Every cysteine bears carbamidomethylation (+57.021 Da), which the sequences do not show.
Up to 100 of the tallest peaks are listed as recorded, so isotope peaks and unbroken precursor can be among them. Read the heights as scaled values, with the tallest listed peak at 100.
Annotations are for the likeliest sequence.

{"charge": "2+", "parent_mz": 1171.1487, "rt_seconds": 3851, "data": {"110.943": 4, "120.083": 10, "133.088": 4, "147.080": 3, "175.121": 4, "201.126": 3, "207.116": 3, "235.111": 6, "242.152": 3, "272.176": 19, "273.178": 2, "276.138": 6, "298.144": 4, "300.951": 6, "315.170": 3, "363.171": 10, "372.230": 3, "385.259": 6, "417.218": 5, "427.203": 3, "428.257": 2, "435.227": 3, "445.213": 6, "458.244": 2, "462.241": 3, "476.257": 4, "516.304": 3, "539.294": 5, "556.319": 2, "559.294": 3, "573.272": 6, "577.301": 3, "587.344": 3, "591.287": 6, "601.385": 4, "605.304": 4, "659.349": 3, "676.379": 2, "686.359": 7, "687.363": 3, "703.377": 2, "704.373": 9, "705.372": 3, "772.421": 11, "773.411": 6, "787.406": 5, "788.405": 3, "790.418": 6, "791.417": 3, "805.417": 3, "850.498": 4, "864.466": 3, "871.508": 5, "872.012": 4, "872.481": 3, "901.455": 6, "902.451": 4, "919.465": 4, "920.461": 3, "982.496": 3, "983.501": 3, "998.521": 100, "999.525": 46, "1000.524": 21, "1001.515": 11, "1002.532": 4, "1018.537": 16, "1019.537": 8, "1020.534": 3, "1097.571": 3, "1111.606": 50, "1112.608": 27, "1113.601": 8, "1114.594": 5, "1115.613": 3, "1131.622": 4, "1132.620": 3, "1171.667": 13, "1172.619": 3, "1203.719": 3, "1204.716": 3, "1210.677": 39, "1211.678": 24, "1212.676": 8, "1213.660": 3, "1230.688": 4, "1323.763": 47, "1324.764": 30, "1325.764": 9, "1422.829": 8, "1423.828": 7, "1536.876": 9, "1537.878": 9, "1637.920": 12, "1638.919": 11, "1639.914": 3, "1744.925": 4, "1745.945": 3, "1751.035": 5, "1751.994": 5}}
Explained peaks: immonium F = 120.083; y1 = 175.121; a2 = 201.126; internal SF-CO = 207.116; internal SF = 235.111; internal QL = 242.152; y2 = 272.176; y2 13C = 273.178; internal FQ = 276.138; b3-H2O = 298.144; internal TNV = 315.170; internal SFQ = 363.171; y3 = 385.259; internal LTNV = 428.257; b4-H2O = 445.213; internal VSFQ = 462.241; internal SFQL = 476.257; y4 = 516.304; b5-H2O = 573.272; y5 = 587.344; b5 = 591.287; a6 = 676.379; b6-H2O = 686.359; b6-H2O 13C = 687.363; b6 = 704.373; b6 13C = 705.372; y7 = 772.421; b7-H2O = 787.406; b7-H2O 13C = 788.405; b7 = 805.417; y8 = 901.455; y8 13C = 902.451; b8 = 919.465; b8 13C = 920.461; y9 = 998.521; y9 13C = 999.525; y9 13C2 = 1000.524; b9-NH3 = 1001.515; b9 = 1018.537; b9 13C = 1019.537; b9 13C2 = 1020.534; y10 = 1111.606; y10 13C = 1112.608; b10 = 1131.622; b10 13C = 1132.620; y11 = 1210.677; y11 13C = 1211.678; y11 13C2 = 1212.676; b11-NH3 = 1213.660; b11 = 1230.688; y12 = 1323.763; y12 13C = 1324.764; y12 13C2 = 1325.764; y13 = 1422.829; y13 13C = 1423.828; y14 = 1536.876; y14 13C = 1537.878; y15 = 1637.920; y15 13C = 1638.919; y15 13C2 = 1639.914; y16 = 1751.035
Candidates, best first:
1) EVSFQLTNVIVLPEGQAMLPR, 0.99
Calculated monoisotopic mass: 2340.2512 Da; Precursor error: +13.5 ppm; Explained intensity: 82%; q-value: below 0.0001; Source protein: Actin-like protein N-terminal domain-containing protein (CKN69_04930, A0A2R8A3S3)

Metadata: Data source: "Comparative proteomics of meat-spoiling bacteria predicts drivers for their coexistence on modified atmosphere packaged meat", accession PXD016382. Sample details: material: bacterial cells; medium: meat simulation medium; time: exponential growth phase. Protease for the digest: trypsin. The spectra come from Q Exactive HF-X, and fragmentation was by HCD.